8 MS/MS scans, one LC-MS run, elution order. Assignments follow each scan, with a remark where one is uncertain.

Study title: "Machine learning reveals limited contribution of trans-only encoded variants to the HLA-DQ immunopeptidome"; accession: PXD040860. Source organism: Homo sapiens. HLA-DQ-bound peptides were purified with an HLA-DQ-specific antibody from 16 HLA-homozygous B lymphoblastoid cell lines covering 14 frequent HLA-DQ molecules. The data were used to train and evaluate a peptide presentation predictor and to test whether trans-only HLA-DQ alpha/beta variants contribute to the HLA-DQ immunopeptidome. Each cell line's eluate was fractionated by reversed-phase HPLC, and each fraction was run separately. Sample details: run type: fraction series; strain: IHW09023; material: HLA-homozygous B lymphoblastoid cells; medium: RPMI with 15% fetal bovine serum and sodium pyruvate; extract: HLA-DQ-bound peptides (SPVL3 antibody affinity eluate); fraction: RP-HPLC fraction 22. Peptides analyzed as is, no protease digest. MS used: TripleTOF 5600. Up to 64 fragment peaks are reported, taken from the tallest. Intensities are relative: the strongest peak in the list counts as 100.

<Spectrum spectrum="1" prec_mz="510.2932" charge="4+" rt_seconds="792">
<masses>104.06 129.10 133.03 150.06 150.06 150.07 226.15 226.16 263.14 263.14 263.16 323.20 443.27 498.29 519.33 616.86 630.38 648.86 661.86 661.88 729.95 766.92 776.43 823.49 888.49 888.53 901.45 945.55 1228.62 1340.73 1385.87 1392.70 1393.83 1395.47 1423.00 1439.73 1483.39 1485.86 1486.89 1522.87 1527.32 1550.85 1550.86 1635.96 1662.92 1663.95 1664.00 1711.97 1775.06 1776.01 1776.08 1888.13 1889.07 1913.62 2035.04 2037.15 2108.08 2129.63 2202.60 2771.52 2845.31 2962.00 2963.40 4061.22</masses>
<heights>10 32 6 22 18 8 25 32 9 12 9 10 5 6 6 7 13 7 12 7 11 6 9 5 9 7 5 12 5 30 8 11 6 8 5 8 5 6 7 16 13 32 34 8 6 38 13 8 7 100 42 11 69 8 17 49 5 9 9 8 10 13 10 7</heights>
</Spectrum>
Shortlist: {"PKPPKPVSKM[Oxidation]RMATPLLM": 0.45, "PKPPKPVSKMRM[Oxidation]ATPLLM": 0.45}
Organism: Homo sapiens; Measured neutral mass: 2037.144 Da
Marked peaks for the leading candidate:
150.06,y1
226.15,b2
263.14,y2
323.20,b3
519.33,internal-PPKPV
630.38,b17 3+
776.43,y7
888.49,b16 2+
1393.83,b12
1662.92,b15
1776.01,b16
1889.07,b17

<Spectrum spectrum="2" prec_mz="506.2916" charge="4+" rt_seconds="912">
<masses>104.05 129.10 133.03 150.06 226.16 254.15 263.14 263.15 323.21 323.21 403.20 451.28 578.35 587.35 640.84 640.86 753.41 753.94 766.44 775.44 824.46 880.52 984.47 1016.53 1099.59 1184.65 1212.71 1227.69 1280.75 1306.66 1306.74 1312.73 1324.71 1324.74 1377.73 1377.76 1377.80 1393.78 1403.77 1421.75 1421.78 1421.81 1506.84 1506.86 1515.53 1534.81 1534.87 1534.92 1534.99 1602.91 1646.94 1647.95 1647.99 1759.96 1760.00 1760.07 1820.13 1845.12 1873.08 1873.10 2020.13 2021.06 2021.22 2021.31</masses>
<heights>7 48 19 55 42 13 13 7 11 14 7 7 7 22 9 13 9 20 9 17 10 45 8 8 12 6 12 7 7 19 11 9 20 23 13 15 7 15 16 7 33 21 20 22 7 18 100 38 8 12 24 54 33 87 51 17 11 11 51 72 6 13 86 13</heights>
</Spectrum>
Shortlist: {"PKPPKPVSKMRMATPLLM": 0.99}
Modified residues: none; Molecular formula: C91H160N24O21S3; Error: +1.0 ppm; Share of listed intensity explained: 28%; Cleavages seen: 9 of 17; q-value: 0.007; Organism: Homo sapiens; Measured neutral mass: 2021.137 Da
Marked peaks:
150.06,y1
226.16,b2
263.14,y2
323.21,b3
587.35,b16 3+
766.44,b14-H2O 2+
775.44,b14 2+
880.52,b16 2+
1377.76,y12
1377.80,b12
1602.91,y14
1646.94,b15
1760.00,b16
1845.12,a17
1873.10,b17

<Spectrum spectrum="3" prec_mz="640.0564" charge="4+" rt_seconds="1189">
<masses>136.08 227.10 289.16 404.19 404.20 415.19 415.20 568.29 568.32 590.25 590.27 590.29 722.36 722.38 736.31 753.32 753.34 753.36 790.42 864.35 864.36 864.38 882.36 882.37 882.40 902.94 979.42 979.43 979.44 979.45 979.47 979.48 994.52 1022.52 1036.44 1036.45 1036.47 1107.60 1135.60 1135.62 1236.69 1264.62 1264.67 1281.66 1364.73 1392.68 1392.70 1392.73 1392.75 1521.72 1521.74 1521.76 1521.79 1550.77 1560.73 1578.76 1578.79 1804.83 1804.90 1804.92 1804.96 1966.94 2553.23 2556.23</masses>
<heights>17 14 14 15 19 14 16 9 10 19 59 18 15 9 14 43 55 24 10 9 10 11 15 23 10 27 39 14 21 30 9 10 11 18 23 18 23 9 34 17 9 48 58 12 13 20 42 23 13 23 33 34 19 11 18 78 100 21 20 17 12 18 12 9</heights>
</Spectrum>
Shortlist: {"REEPRAPWIEQEGPEYWDRN": 0.99}
Modified residues: none; Molecular formula: C113H161N33O36; Error: +7.1 ppm; Share of listed intensity explained: 45%; Cleavages seen: 12 of 19; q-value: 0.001; Organism: Homo sapiens; Measured neutral mass: 2556.196 Da
Marked peaks:
136.08,immonium Y
227.10,internal-EP
289.16,y2
404.19,y3
415.20,b3
568.29,b9 2+
590.27,y4
722.36,b6-NH3
736.31,y5-NH3
753.34,y5
864.36,y6-H2O
882.37,y6
902.94,b15 2+
979.43,y7
994.52,a8
1022.52,b8
1036.45,y8
1107.60,a9
1135.60,b9
1264.67,b10
1392.70,b11
1521.74,b12
1550.77,a13
1560.73,b13-H2O
1578.76,b13
1804.83,b15

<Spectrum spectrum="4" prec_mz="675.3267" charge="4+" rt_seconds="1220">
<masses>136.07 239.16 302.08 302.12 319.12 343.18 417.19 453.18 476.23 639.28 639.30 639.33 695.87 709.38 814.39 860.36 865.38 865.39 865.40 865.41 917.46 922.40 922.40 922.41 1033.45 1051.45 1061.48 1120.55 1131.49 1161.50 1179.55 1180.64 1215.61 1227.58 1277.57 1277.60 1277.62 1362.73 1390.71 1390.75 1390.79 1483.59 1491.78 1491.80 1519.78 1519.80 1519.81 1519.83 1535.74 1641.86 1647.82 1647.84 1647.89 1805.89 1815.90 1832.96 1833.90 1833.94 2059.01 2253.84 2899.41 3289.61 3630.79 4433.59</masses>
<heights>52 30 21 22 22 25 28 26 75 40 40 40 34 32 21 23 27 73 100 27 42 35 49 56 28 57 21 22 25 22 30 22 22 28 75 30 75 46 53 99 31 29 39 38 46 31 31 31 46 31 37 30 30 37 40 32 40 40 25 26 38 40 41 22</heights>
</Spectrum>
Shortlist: {"ASPREEPRAPWIEQEGPEYWDR": 0.90}
Modified residues: none; Molecular formula: C120H172N34O38; Error: +7.6 ppm; Share of listed intensity explained: 36%; Cleavages seen: 8 of 21; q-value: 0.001; Organism: Homo sapiens; Measured neutral mass: 2697.278 Da
Marked peaks:
136.07,immonium Y
476.23,y3
639.30,y4
639.33,b11 2+
695.87,b12 2+
865.38,y6
917.46,b16 2+
922.40,y7
1033.45,y8-H2O
1051.45,y8
1161.50,y9-H2O
1277.62,b11
1362.73,a12
1390.71,b12
1491.78,a13
1519.78,b13
1647.82,b14
1805.89,a16
1815.90,b16-H2O
1833.90,b16

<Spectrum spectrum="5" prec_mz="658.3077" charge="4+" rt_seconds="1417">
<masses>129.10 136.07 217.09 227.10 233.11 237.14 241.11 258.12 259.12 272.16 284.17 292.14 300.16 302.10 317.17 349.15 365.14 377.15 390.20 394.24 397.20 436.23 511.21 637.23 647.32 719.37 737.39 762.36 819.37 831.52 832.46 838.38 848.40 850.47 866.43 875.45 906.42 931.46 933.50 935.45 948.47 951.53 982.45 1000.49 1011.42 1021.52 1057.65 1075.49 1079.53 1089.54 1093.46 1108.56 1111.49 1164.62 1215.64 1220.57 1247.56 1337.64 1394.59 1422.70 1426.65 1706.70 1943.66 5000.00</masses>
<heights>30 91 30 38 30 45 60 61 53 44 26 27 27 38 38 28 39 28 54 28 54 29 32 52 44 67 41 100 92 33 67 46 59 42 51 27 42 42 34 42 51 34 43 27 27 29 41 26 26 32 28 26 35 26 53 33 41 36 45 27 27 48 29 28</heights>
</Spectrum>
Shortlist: {"EPRAPWIEQEGPEYWDQETRN": 0.90}
Modified residues: none; Molecular formula: C116H164N32O39; Error: +7.0 ppm; Share of listed intensity explained: 28%; Cleavages seen: 9 of 20; Measured neutral mass: 2629.202 Da
Marked peaks:
136.07,immonium Y
227.10,b2
390.20,y3
436.23,b4-H2O
647.32,y5
719.37,b6-H2O
737.39,b6
762.36,y6
832.46,b7-H2O
850.47,b7
1089.54,b9-H2O
1093.46,y8-H2O
1111.49,y8
1337.64,y10
1394.59,y11

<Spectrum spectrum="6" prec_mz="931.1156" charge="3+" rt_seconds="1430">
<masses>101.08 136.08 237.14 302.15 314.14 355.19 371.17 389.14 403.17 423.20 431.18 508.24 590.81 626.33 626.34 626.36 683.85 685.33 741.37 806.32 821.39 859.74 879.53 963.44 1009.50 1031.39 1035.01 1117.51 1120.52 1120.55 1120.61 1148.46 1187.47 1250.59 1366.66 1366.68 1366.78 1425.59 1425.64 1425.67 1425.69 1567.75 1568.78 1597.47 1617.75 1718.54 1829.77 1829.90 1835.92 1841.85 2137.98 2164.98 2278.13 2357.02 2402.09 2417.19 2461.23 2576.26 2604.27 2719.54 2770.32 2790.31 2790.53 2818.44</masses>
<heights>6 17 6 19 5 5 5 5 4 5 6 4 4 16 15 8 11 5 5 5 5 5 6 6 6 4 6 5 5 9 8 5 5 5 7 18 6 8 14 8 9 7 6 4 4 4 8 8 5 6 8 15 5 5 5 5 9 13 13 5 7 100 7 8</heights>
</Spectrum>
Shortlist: {"VDDTQFVRFDSDAASPREEPRAPW": 0.90}
Modified residues: none; Molecular formula: C122H179N35O41; Error: +9.0 ppm; Share of listed intensity explained: 22%; Cleavages seen: 8 of 23; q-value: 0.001; Organism: Homo sapiens; Measured neutral mass: 2790.325 Da
Marked peaks:
302.15,y2
431.18,b4
626.34,y5
683.85,y12 2+
741.37,y13 2+
859.74,y22 3+
1035.01,y18-NH3 2+
1120.55,y9-NH3
1366.68,y12
1425.64,b12
1567.75,b14
1568.78,y14
2402.09,b21-NH3

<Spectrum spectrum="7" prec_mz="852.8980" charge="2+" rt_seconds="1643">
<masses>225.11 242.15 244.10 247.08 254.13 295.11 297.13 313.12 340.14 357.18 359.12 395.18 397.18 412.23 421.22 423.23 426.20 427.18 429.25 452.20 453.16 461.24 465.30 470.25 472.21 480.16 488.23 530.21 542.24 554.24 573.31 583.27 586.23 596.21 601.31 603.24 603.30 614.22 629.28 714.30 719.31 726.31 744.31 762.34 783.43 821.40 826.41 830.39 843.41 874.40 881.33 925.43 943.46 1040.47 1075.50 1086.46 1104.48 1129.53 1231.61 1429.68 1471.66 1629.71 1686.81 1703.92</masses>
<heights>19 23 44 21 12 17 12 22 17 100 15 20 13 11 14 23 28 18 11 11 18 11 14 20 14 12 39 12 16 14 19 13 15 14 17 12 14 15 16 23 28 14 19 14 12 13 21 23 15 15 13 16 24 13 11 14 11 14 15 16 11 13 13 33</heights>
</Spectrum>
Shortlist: {"LQDMINEVDADGNGTI": 0.90}
Modified residues: none; Molecular formula: C69H113N19O29S; Error: +8.3 ppm; Share of listed intensity explained: 41%; Cleavages seen: 7 of 15; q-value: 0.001; Organism: Homo sapiens; Measured neutral mass: 1703.781 Da
Marked peaks:
242.15,b2
244.10,internal-ADG
340.14,b3-NH3
357.18,b3
359.12,internal-DADG
461.24,y5
488.23,b4
573.31,a5
583.27,b5-H2O
601.31,b5
629.28,y7-H2O
744.31,y8-H2O
762.34,y8
826.41,b7-H2O
843.41,y9-H2O
925.43,b8-H2O
943.46,b8
1040.47,b9-H2O
1086.46,y11-H2O
1104.48,y11
1129.53,b10

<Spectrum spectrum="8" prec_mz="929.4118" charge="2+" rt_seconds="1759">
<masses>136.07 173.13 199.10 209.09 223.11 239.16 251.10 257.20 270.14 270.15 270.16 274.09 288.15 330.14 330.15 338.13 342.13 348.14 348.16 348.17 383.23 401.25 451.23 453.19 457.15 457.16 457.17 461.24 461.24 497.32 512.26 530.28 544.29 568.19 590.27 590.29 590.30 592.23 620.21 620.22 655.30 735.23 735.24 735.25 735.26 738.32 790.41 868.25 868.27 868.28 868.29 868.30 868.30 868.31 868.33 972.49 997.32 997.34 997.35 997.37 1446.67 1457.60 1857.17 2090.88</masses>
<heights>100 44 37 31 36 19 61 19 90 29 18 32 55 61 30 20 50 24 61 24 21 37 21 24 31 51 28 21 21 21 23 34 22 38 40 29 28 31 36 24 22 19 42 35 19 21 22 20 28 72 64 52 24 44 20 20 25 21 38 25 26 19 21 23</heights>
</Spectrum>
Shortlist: {"TVSIPSYIEPEDDYDD": 0.90}
Modified residues: none; Molecular formula: C81H116N16O34; Error: +13.5 ppm; Share of listed intensity explained: 38%; Cleavages seen: 5 of 15; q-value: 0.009; Organism: Homo sapiens; Measured neutral mass: 1856.809 Da
Marked peaks:
136.07,immonium Y
173.13,a2
270.14,b3-H2O
288.15,b3
330.15,internal-PSY-H2O
342.13,internal-PED
348.16,internal-PSY
383.23,b4-H2O
401.25,b4
457.16,internal-PEDD
461.24,internal-IPSY
590.29,internal-PSYIE
620.22,internal-PEDDY
735.25,internal-PEDDYD
868.28,y7
972.49,b9-H2O
997.32,y8
1446.67,b13
1457.60,y12